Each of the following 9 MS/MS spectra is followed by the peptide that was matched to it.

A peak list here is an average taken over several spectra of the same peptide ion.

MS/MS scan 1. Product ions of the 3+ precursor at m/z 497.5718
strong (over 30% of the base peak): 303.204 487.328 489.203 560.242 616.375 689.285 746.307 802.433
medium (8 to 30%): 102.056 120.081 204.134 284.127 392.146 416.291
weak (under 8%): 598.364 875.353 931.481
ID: FEDPAEGEEALVGK, 99%
What each peak is:
* 102.06 = immonium E
* 120.08 = immonium F
* 204.13 = y(2)
* 284.13 = int(DPA)
* 303.20 = y(3)
* 392.15 = b(3)
* 416.29 = y(4)
* 487.33 = y(5)
* 489.20 = b(4)
* 560.24 = b(5)
* 598.36 = y(6)-H2O
* 616.38 = y(6)
* 689.29 = b(6)
* 746.31 = b(7)
* 802.43 = y(8)
* 875.35 = b(8)
* 931.48 = y(9)

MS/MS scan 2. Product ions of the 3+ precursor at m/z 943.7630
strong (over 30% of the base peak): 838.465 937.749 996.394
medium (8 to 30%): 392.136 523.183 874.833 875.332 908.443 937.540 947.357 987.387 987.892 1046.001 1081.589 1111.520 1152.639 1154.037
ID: FDEMSETSSSHGGHTSAGSVPVQELPR, 90%
What each peak is:
* 392.14 = b(3)
* 523.18 = b(4)
* 838.47 = y(7)
* 874.83 = b(17)++
* 875.33 = b(17)++ M+1
* 908.44 = y(18)++
* 937.54 = y(8)
* 937.75 = precursor-H2O+++
* 987.39 = b(20)-H2O++
* 987.89 = b(20)-H2O++ M+1
* 996.39 = b(20)++
* 1046.00 = y(21)++
* 1081.59 = y(10)
* 1152.64 = y(11)
* 1154.04 = y(23)++

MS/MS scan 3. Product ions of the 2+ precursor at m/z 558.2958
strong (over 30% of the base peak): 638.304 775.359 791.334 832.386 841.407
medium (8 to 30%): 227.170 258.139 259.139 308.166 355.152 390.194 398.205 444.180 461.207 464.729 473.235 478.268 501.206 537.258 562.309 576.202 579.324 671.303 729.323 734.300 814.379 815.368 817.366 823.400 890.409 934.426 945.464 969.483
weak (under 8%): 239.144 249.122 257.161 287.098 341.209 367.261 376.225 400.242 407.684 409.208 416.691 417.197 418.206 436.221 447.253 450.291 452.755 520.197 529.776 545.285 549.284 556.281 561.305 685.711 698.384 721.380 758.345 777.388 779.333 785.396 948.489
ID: GLIGHTFDQK, 99%
What each peak is:
* 227.17 = int(LI)
* 249.12 = int(TF)
* 257.16 = y(2)-H2O
* 258.14 = y(2)-NH3
* 259.14 = y(2)-NH3 M+1
* 308.17 = int(IGH)
* 341.21 = b(4)
* 390.19 = y(3)
* 407.68 = y(7)-H2O++
* 409.21 = int(IGHT)
* 416.69 = y(7)++
* 464.73 = y(8)-NH3++
* 473.24 = y(8)++
* 478.27 = b(5)
* 501.21 = int(HTFD)
* 529.78 = y(9)++
* 537.26 = y(4)
* 549.28 = precursor-H2O++
* 561.31 = b(6)-H2O
* 579.32 = b(6)
* 638.30 = y(5)
* 758.35 = y(6)-NH3
* 775.36 = y(6)
* 814.38 = y(7)-H2O
* 815.37 = y(7)-NH3
* 823.40 = b(8)-H2O
* 832.39 = y(7)
* 841.41 = b(8)
* 945.46 = y(8)

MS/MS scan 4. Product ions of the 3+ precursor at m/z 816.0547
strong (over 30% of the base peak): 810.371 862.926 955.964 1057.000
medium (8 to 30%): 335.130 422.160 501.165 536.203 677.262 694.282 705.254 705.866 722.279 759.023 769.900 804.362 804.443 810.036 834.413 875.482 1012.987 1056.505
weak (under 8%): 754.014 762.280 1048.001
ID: GNYSNWGEQNNAVHATSQILSR, 90%
What each peak is:
* 335.13 = b(3)
* 422.16 = b(4)
* 536.20 = b(5)
* 694.28 = a(6)
* 705.25 = b(6)-NH3
* 705.87 = y(13)++
* 722.28 = b(6)
* 759.02 = y(20)+++
* 762.28 = b(7)-NH3
* 769.90 = y(14)++
* 804.44 = y(7)
* 810.04 = precursor-H2O+++
* 810.37 = precursor-NH3+++
* 834.41 = y(15)++
* 862.93 = y(16)++
* 875.48 = y(8)
* 955.96 = y(17)++
* 1012.99 = y(18)++
* 1056.51 = y(19)++
* 1057.00 = y(19)++ M+1

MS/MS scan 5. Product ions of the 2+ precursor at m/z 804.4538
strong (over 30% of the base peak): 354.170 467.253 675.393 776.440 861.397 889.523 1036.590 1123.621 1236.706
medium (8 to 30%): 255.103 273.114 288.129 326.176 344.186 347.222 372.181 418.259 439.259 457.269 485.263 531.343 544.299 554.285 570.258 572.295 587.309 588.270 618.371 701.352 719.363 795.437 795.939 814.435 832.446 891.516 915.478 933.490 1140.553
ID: GAGSVLSFLTGSLALSK, 99%
What each peak is:
* 255.10 = b(4)-H2O
* 273.11 = b(4)
* 344.19 = a(5)
* 347.22 = y(3)
* 354.17 = b(5)-H2O
* 372.18 = b(5)
* 418.26 = y(4)
* 457.27 = a(6)
* 467.25 = b(6)-H2O
* 485.26 = b(6)
* 531.34 = y(5)
* 544.30 = a(7)
* 554.29 = b(7)-H2O
* 572.30 = b(7)
* 618.37 = y(6)
* 675.39 = y(7)
* 701.35 = b(8)-H2O
* 719.36 = b(8)
* 776.44 = y(8)
* 795.44 = precursor-H2O++
* 795.94 = precursor-NH3++
* 814.44 = b(9)-H2O
* 832.45 = b(9)
* 889.52 = y(9)
* 915.48 = b(10)-H2O
* 933.49 = b(10)
* 1036.59 = y(10)
* 1123.62 = y(11)
* 1236.71 = y(12)

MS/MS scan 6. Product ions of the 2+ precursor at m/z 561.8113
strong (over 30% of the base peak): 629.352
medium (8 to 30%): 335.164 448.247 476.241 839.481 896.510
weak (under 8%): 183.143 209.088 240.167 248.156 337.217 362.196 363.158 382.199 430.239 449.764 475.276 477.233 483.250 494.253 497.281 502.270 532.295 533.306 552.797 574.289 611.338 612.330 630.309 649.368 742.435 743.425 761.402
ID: EPGPLPGINTK, 99%
What each peak is:
* 209.09 = b(2)-H2O
* 248.16 = y(2)
* 362.20 = y(3)
* 363.16 = b(4)-H2O
* 382.20 = int(PGIN)
* 475.28 = y(4)
* 476.24 = b(5)-H2O
* 483.25 = int(PGINT)
* 494.25 = b(5)
* 497.28 = y(10)++
* 532.30 = y(5)
* 533.31 = y(5) M+1
* 552.80 = precursor-H2O++
* 611.34 = y(6)-H2O
* 612.33 = y(6)-NH3
* 629.35 = y(6)
* 630.31 = b(7)-H2O
* 742.44 = y(7)
* 761.40 = b(8)
* 839.48 = y(8)
* 896.51 = y(9)

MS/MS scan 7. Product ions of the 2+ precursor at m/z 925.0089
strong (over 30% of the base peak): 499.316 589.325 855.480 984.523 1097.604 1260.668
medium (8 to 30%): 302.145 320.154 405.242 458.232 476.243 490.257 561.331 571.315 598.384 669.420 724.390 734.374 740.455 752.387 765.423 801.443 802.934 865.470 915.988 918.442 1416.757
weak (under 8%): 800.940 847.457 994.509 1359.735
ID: FTAIGVYLEDAAVPALAK, 99%
What each peak is:
* 302.15 = b(3)-H2O
* 320.15 = b(3)
* 490.26 = b(5)
* 499.32 = y(5)
* 561.33 = a(6)
* 571.32 = b(6)-H2O
* 589.33 = b(6)
* 598.38 = y(6)
* 669.42 = y(7)
* 724.39 = a(7)
* 734.37 = b(7)-H2O
* 740.46 = y(8)
* 752.39 = b(7)
* 765.42 = y(15)++
* 800.94 = y(16)++
* 801.44 = y(16)++ M+1
* 847.46 = b(8)-H2O
* 855.48 = y(9)
* 865.47 = b(8)
* 915.99 = precursor-H2O++
* 984.52 = y(10)
* 994.51 = b(9)
* 1097.60 = y(11)
* 1260.67 = y(12)
* 1359.74 = y(13)
* 1416.76 = y(14)

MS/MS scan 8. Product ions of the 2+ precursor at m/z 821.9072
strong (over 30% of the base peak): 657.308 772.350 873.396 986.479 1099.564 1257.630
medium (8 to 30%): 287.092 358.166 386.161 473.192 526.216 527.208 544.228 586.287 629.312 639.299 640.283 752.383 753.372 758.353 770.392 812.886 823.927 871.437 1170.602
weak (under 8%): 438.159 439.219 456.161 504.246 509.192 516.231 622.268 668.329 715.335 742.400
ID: GDNVSALITGEFYTR, 99%
What each peak is:
* 287.09 = b(3)
* 358.17 = a(4)
* 386.16 = b(4)
* 439.22 = y(3)
* 456.16 = b(5)-NH3
* 473.19 = b(5)
* 516.23 = a(6)
* 526.22 = b(6)-H2O
* 527.21 = b(6)-NH3
* 544.23 = b(6)
* 586.29 = y(4)
* 629.31 = y(11)++
* 639.30 = b(7)-H2O
* 640.28 = b(7)-NH3
* 657.31 = b(7)
* 715.34 = y(5)
* 742.40 = a(8)
* 752.38 = b(8)-H2O
* 753.37 = b(8)-NH3
* 770.39 = b(8)
* 772.35 = y(6)
* 812.89 = precursor-H2O++
* 871.44 = b(9)
* 873.40 = y(7)
* 986.48 = y(8)
* 1099.56 = y(9)
* 1170.60 = y(10)
* 1257.63 = y(11)

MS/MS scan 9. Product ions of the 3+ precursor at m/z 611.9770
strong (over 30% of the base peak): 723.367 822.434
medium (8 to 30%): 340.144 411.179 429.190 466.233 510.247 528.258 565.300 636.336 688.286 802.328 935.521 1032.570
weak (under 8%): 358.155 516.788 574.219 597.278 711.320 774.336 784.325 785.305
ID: EVEAVC(cam)NPIVSAVYQR, 99%
What each peak is:
* 340.14 = b(3)-H2O
* 358.16 = b(3)
* 411.18 = b(4)-H2O
* 429.19 = b(4)
* 466.23 = y(3)
* 510.25 = b(5)-H2O
* 516.79 = y(9)++
* 528.26 = b(5)
* 565.30 = y(4)
* 636.34 = y(5)
* 688.29 = b(6)
* 723.37 = y(6)
* 774.34 = a(7)
* 784.33 = b(7)-H2O
* 785.31 = b(7)-NH3
* 802.33 = b(7)
* 822.43 = y(7)
* 935.52 = y(8)
* 1032.57 = y(9)

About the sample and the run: The sample was sourced from Zea mays. MS/MS fragmentation: CID.